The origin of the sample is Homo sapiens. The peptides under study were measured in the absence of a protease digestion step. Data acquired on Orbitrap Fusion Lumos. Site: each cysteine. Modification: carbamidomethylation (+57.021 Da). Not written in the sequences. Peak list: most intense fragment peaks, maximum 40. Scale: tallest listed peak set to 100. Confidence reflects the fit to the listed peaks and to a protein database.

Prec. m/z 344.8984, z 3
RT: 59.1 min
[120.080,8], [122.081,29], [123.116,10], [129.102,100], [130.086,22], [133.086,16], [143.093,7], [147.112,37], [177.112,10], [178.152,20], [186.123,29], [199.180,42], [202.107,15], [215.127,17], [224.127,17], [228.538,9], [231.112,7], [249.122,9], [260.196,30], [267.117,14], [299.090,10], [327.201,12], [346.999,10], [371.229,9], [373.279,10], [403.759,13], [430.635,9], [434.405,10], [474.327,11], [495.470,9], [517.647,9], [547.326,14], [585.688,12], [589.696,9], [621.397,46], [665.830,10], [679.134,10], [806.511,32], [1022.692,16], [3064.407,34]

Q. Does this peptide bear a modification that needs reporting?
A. Modifications to report: none.

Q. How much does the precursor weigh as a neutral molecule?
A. 1031.673 Da = 3 × (m/z − 1.00728).

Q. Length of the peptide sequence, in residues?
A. A total of 9 residues.

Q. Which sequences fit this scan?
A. LIGKFTLLK (very high, 99%)

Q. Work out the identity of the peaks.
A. [(120.080, "imm(F)"), (129.102, "y1-18"), (130.086, "y1-17"), (147.112, "y1"), (199.180, "a2"), (260.196, "y2"), (373.279, "y3"), (403.759, "y7^2"), (474.327, "y4"), (621.397, "y5"), (806.511, "y7")]

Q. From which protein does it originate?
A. Leucine-rich repeat-containing protein 57 (LRRC57, Q8N9N7), residues 57 to 65.